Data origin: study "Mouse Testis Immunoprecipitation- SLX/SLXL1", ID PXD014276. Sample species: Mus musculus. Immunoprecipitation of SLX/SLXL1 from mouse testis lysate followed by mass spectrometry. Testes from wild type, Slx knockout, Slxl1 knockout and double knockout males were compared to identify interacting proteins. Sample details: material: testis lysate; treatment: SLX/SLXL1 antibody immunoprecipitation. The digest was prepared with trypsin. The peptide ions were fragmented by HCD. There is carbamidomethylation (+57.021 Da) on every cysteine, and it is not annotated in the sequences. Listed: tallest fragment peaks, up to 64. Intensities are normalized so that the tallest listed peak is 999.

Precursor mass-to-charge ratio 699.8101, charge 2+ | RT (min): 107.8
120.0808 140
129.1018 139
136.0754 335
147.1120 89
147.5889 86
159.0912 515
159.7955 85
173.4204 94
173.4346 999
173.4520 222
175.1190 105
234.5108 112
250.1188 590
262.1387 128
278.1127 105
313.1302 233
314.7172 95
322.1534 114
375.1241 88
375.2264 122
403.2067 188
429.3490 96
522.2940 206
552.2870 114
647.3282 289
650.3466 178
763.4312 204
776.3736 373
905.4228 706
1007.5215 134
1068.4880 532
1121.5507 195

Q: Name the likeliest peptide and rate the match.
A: GSWYEEMINNR
P(correct): 99%

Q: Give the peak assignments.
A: 175.12 [y1] | 403.21 [y3] | 647.33 [y5] | 776.37 [y6] | 905.42 [y7] | 1068.49 [y8] | 313.13 [b3-18] | 136.08 [Imm-Y] | 159.09 [Imm-W]

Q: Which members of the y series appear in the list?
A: y1, y3, y5, y6, y7 and y8.

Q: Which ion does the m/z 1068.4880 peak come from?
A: The peak at m/z 1068.4880 belongs to y8, i.e. the last 8 residues (YEEMINNR), charge 1+.

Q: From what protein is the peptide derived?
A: WD repeat-containing protein 35 (Wdr35, Q8BND3), residues 103 to 113 (shared; other genes: 1).